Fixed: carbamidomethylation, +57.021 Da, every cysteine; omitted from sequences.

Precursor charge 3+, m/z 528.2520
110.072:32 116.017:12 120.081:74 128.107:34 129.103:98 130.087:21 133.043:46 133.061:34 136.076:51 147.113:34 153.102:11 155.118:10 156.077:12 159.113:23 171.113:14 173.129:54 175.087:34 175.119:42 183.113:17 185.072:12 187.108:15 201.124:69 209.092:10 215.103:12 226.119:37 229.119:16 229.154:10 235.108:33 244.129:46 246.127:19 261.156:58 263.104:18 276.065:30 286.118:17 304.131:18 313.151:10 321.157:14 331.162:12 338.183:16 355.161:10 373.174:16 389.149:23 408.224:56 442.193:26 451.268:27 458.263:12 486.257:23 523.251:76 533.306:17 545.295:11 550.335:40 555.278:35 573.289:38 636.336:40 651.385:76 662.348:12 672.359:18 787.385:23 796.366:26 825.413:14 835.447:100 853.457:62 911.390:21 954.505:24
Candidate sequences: {"KDEISVDCLDFNK": "99%"}
Modifications: only the fixed ones
Chemical formula: C67H107N17O25S
Monoisotopic mass: 1581.7345 Da
Mass error: -0.2 ppm
Explained intensity: 43%
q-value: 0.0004
Order not fixed by the main ion series: K1-D2
Labelled peaks:
110.072 32 ?
116.017 12 ?
120.081 74 immonium F
128.107 34 ?
129.103 98 y1-H2O
130.087 21 y1-NH3
133.043 46 immonium C(cam)
133.061 34 ?
136.076 51 ?
147.113 34 y1
153.102 11 ?
155.118 10 ?
156.077 12 ?
159.113 23 ?
171.113 14 ?
173.129 54 ?
175.087 34 ?
175.119 42 ?
183.113 17 ?
185.072 12 ?
187.108 15 ?
201.124 69 ?
209.092 10 ?
215.103 12 ?
226.119 37 b2-H2O
229.119 16 ?
229.154 10 ?
235.108 33 ?
244.129 46 b2
246.127 19 ?
261.156 58 y2
263.104 18 ?
276.065 30 ?
286.118 17 ?
304.131 18 ?
313.151 10 ?
321.157 14 ?
331.162 12 ?
338.183 16 ?
355.161 10 b3-H2O
373.174 16 b3
389.149 23 DCL internal
408.224 56 y3
442.193 26 ?
451.268 27 ?
458.263 12 a4
486.257 23 b4
523.251 76 y4
533.306 17 ?
545.295 11 a5
550.335 40 ?
555.278 35 b5-H2O
573.289 38 b5
636.336 40 y5
651.385 76 ?
662.348 12 ?
672.359 18 b6
787.385 23 b7
796.366 26 y6
825.413 14 ?
835.447 100 ?
853.457 62 ?
911.390 21 y7
954.505 24 ?

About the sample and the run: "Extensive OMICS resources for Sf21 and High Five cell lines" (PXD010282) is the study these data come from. Species in the dataset: Spodoptera frugiperda and Trichoplusia ni. Conditions of this sample: strain: Sf21; material: cells; extract: tryptic peptides, high pH reversed-phase prefractionated; method: MaxQuant Andromeda peak list, HCD FTMS. Enzyme used for proteolysis: trypsin. Fragment m/z values are singly charged equivalents where a charge could be assigned, and as recorded otherwise.